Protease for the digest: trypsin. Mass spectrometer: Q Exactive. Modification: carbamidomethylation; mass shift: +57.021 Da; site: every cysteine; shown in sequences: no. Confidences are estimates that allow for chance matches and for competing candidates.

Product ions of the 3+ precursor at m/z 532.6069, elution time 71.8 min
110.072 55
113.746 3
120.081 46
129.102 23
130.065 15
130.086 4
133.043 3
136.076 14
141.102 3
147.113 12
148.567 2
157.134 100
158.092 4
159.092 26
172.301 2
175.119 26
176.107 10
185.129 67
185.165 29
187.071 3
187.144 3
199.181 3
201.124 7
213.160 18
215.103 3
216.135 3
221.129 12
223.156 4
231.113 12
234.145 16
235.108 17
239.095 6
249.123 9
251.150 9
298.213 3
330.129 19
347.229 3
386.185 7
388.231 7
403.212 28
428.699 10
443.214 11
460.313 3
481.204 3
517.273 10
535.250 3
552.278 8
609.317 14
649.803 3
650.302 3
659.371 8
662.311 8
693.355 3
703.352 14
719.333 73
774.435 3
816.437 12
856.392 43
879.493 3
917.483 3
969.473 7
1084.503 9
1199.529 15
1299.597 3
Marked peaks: 175.119 is y1 +R, 403.212 is y3 +PM, 662.311 is y5 +MQ, 719.333 is y6 +G, 856.392 is y7 +H, 428.699 is y7^2, 969.473 is y8 +L, 1084.503 is y9 +D, 1199.529 is y10 +D, 649.803 is y11^2 +V, 185.129 is b2 +LA, 298.213 is b3 +I, 158.092 is y1-NH3, 386.185 is y3-NH3, 157.134 is a2, 185.165 is int IV-CO, 213.160 is int IV, 215.103 is int VD, 223.156 is int LH-CO, 251.150 is int LH, 330.129 is int VDD, 443.214 is int IVDD, 481.204 is int DDLH, 110.072 is imm(H), 650.302 is y11^2 isotope
Possible sequences:
- LAIVDDLHGMQPMR (high)
Molecular formula: C68H114N20O20S2
Theoretical neutral mass: 1594.7960 Da
Mass error: +1.8 ppm
Intensity explained: 61%
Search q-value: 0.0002
Measured neutral mass: 1594.799 Da
Order taken from the database: L1-A2, M10-Q11, P12-M13